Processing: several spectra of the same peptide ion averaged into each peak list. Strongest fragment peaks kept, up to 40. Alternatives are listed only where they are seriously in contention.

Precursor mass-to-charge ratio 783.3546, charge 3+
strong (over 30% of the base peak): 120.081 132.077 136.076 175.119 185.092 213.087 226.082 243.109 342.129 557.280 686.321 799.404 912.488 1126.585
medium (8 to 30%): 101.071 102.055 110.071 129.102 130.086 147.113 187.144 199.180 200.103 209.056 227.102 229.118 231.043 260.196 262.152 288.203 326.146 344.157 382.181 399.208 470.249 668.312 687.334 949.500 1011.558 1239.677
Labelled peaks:
mz,ion
101.071,immonium Q
102.055,immonium E
110.071,immonium H
175.119,y1
226.082,b2-17
229.118,internal LD
243.109,b2
262.152,y2
326.146,b3-18
344.157,b3
382.181,y3-17
399.208,y3
470.249,y4
557.280,y5
668.312,y6-18
686.321,y6
687.334,y6 M+1
799.404,y7
912.488,y8
1011.558,y9
1126.585,y10
1239.677,y11
Candidate sequences: {"NQTLDEC[+305.0682]LDVIIESAHSR": 0.99}
Modified residues: glutathionylation on C7; Formula: C94H154N28O38S2; Monoisotopic mass: 2347.0420 Da; Residues the ladder does not order: N1-Q2, L4-C7

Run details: The sample was taken from Escherichia coli. Ions fragmented via HCD.